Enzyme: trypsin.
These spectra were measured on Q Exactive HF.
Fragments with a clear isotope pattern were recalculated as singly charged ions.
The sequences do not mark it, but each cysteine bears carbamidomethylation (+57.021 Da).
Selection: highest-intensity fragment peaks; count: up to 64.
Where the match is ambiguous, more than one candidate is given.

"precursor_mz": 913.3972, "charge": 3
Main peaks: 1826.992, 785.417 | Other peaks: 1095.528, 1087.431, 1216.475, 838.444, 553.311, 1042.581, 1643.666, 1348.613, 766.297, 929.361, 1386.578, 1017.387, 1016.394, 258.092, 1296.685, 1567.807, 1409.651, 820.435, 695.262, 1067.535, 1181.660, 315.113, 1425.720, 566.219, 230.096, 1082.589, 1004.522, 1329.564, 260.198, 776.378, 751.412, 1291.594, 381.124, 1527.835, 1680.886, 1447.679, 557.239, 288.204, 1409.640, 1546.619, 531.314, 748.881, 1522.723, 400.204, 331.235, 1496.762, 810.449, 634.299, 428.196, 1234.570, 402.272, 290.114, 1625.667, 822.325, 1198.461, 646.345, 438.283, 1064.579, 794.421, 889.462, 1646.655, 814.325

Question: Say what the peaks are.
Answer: y4 566.219; y5 +E 695.262; y6 +A 766.297; y7 +Y 929.361; y8 +S 1016.394; y9 +A 1087.431; y10 +E 1216.475; y11 +L 1329.564; y12 +G 1386.578; y13 +C 1546.619; y14 +P 1643.666; b4 438.283; b5 +D 553.311; b7 +PT 751.412; b8 +S 838.444; b10 +PC 1095.528; b13 +PCG 1409.640; b14 +L 1522.723; y10-18 1198.461; y14-18 1625.667; b8-18 820.435; a8 810.449; a10 1067.535; int(PCG) 315.113; int(PCGL) 428.196; int(PCGLE) 557.239

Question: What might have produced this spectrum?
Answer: RPAIDPTSPCPCGLEASYAECCAR
How sure: 0.99

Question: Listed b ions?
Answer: b4, b5, b7, b8, b10, b13 and b14.